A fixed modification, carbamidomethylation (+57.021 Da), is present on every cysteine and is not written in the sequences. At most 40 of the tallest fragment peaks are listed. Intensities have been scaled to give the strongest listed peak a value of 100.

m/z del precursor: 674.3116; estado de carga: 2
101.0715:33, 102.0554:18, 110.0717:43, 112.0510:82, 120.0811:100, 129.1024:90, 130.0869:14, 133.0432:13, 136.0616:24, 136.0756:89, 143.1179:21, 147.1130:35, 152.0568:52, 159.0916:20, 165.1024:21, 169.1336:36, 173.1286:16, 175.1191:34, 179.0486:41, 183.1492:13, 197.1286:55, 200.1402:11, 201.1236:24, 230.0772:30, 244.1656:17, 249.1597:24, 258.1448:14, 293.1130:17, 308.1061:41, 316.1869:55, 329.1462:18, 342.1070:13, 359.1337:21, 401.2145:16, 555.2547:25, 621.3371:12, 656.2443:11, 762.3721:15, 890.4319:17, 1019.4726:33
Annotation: 175.1191 [y1] | 1019.4726 [y7] | 101.0715 [imm. Q] | 230.0772 [b2] | 159.0916 [imm. W] | 329.1462 [b3] | 102.0554 [imm. E] | 890.4319 [y6] | 762.3721 [y5] | 133.0432 [imm. C(cam)]
Peptide call: NDVEQCQWIR (80%); or anything else (20%)
Precursor neutral mass: 1346.609 Da

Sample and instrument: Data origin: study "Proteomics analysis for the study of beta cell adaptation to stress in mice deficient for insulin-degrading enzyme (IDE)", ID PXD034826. Taxon: Mus musculus. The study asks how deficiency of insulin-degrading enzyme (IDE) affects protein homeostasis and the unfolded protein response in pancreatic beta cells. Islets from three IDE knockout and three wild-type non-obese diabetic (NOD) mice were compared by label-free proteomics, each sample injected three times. Cleavage enzyme: trypsin. Spectra were acquired on timsTOF. Peaks come from MaxQuant's processed lists, in which most multiply charged fragments are given as 1+.